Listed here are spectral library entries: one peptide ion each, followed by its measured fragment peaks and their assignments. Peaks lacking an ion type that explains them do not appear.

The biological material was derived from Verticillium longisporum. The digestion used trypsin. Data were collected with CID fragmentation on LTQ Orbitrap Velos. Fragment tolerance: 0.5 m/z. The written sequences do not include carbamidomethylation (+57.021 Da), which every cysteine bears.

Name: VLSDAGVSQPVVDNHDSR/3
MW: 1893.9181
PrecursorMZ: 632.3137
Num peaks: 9
262.22 42 y2
519.88 109 y9++
676.94 50 y12++
705.42 246 y13++
740.91 91 y14++
743.33 37 y6
798.38 73 y15++
841.93 999 y16++
1038.51 48 y9
Conf.: 0.99

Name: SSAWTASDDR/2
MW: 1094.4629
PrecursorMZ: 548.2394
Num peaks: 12
404.10 139 a4
425.91 136 y7++
432.36 354 b4
461.40 218 y8++
492.33 319 y4
533.17 211 b5
539.52 746 parent-H2O++
563.26 472 y5
646.43 196 y6-H2O
664.24 999 y6
850.31 502 y7
921.59 328 y8 or b9
Conf.: 0.99

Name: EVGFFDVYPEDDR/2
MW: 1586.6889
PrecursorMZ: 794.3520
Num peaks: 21
290.28 150 y2
387.18 23 y3-H2O
405.25 104 y3
415.30 52 b4-H2O
433.08 22 b4
534.37 83 y4
562.25 78 b5-H2O
580.22 29 b5
613.38 15 y5-H2O
631.34 999 y5
677.24 212 b6-H2O
680.36 36 y11++
695.28 74 b6
776.27 615 b7-H2O or y6-H2O
893.35 174 y7
939.28 269 b8-H2O
957.31 263 b8
1008.52 326 y8
1155.55 384 y9
1302.64 31 y10
1359.55 80 y11
Conf.: 0.99